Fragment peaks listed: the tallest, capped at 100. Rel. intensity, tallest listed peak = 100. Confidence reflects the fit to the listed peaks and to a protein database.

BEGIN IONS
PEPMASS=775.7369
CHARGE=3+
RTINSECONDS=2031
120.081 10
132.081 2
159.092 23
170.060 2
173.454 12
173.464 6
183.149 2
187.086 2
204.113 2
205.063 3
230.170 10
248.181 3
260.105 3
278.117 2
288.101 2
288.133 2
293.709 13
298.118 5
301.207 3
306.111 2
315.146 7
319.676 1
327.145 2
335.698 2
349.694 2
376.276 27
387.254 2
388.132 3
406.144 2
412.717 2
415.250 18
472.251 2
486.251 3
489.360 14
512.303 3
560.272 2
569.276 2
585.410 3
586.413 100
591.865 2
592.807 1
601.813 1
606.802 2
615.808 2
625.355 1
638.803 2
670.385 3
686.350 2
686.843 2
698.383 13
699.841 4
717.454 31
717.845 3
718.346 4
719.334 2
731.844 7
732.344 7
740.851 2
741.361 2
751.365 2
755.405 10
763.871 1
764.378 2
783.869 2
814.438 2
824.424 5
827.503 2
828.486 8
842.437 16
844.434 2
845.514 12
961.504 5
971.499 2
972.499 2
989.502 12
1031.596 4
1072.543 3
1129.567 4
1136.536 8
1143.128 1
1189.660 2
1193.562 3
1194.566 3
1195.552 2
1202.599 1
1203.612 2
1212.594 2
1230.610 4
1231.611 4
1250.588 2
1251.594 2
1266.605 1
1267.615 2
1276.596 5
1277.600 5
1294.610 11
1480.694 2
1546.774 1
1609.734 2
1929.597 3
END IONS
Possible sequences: {"(+229.16)-ANPWGSFM(+15.99)GTWQMPLK(+229.16)": "confident"}
Elemental formula: C102[13C]8H163N23[15N]2O26S2 | Calculated monoisotopic mass: 2324.1852 Da | Precursor mass error: +1.6 ppm | Matched intensity: 75% | Bond coverage: 15 of 15 | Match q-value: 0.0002 | Protein: Protein Flattop (CFAP126, Q5VTH2) | Location: 58-73
Interpreted peaks: 120.081 (Imm-F), 159.092 (Imm-W), 205.063 (internal M(+15.99)G), 230.170 (tag ion), 260.105 (internal QM), 288.101 (internal M(+15.99)GT-18), 288.133 (internal TW), 293.709 (y3^2+), 301.207 (b1), 306.111 (internal M(+15.99)GT), 315.146 (internal WQ), 376.276 (y1), 387.254 (a2), 415.250 (b2), 489.360 (y2), 512.303 (b3), 586.413 (y3), 670.385 (a4), 698.383 (b4), 717.454 (y4), 755.405 (b5), 814.438 (a6), 824.424 (b6-18), 828.486 (y5-17), 842.437 (b6), 845.514 (y5), 961.504 (a7), 971.499 (b7-18), 972.499 (b7-18 M+1), 989.502 (b7), 1031.596 (y6), 1072.543 (b8-64), 1129.567 (b9-64), 1136.536 (b8), 1189.660 (y8), 1193.562 (b9), 1194.566 (b9 M+1), 1230.610 (b10-64), 1231.611 (b10-64 M+1), 1276.596 (b10-18), 1277.600 (b10-18 M+1), 1294.610 (b10), 1480.694 (b11)

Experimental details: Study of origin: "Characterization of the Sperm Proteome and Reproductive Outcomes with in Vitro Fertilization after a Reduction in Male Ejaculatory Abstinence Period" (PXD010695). Organism of origin: Homo sapiens. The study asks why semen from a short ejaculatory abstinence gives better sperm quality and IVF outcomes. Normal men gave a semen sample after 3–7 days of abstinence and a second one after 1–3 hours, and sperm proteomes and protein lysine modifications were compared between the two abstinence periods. Conditions of this sample: material: sperm from semen; clinical group: normal. The proteins were cleaved with trypsin. Spectra were acquired by HCD fragmentation; the instrument was Orbitrap Fusion.